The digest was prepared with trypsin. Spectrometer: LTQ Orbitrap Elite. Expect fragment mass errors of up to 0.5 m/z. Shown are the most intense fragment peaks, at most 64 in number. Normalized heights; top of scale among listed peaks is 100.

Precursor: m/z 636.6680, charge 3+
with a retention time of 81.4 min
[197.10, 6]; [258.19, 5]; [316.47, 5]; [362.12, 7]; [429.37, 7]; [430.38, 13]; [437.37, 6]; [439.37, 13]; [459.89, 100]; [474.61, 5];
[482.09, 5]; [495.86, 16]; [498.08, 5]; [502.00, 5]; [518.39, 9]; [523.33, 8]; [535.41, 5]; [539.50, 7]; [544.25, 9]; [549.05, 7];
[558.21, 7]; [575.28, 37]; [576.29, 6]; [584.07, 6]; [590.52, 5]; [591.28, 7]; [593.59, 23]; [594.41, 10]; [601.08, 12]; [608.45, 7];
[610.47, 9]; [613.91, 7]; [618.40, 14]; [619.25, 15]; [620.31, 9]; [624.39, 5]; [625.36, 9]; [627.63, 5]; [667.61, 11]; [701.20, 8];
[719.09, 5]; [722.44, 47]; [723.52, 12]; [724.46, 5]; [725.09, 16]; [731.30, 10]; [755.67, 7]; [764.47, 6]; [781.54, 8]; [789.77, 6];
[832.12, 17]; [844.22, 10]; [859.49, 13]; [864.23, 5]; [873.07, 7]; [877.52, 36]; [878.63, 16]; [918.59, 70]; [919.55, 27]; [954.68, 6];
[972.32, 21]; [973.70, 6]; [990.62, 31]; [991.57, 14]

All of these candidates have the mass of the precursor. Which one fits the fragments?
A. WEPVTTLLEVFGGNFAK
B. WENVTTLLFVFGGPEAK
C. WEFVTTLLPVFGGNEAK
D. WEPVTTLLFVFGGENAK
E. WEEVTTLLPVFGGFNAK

Pick C, WEFVTTLLPVFGGNEAK. Ion matches (b and y): 2 for A, 5 for B, 10 for C, 5 for D and 5 for E.

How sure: almost certain
Peak labels: 439.37 (b7²⁺), 459.89 (y9²⁺), 495.86 (b8²⁺), 518.39 (y5), 535.41 (b9-H2O²⁺), 544.25 (b4-H2O or b9²⁺), 575.28 (y6), 576.29 (y6 iso1), 667.61 (b11²⁺), 722.44 (y7), 764.47 (b6), 781.54 (b14²⁺), 859.49 (b7-H2O), 877.52 (b7), 878.63 (b7 iso1), 918.59 (y9), 919.55 (y9 iso1), 990.62 (b8), 991.57 (b8 iso1)